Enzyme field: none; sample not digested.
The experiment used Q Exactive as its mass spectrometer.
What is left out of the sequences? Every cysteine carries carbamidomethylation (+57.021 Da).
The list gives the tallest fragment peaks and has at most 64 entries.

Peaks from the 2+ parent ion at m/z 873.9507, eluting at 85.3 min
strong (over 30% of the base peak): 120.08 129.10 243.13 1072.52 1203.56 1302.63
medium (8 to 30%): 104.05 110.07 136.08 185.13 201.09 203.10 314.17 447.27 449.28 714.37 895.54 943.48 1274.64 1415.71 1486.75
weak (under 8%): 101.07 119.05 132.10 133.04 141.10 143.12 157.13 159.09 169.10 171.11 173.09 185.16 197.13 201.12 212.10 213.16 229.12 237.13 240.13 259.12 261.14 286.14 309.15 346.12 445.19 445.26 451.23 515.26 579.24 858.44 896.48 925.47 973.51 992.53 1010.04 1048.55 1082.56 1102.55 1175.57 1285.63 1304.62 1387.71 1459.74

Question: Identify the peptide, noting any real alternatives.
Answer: {"[Acetyl]-SSEVIRGTAEMVLAEL": "very high"}

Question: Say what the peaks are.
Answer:
m/z 104.05: immonium M
m/z 132.10: y1
m/z 157.13: int LA-CO
m/z 173.09: int TA
m/z 185.13: int LA
m/z 185.16: int VI-CO
m/z 201.09: int AE
m/z 201.12: int EV-CO
m/z 213.16: int VI
m/z 229.12: int EV
m/z 243.13: y2-H2O
m/z 261.14: y2
m/z 314.17: y3-H2O
m/z 346.12: b3
m/z 445.19: b4
m/z 445.26: y4
m/z 714.37: b6
m/z 925.47: b9-H2O
m/z 943.48: b9
m/z 1072.52: b10
m/z 1175.57: a11
m/z 1203.56: b11
m/z 1302.63: b12
m/z 1415.71: b13
m/z 1486.75: b14

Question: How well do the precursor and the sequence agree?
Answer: The computed m/z is 873.9508; the error is therefore -0.1 ppm.

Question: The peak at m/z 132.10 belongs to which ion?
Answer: The peak at m/z 132.10 is y1: the last residue (L), charge 1+.

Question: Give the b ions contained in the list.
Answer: b3, b4, b6, b9, b10, b11, b12, b13 and b14.

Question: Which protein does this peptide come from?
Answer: Asparagine--tRNA ligase, cytoplasmic (Nars1, Q8BP47), residues 2 to 17.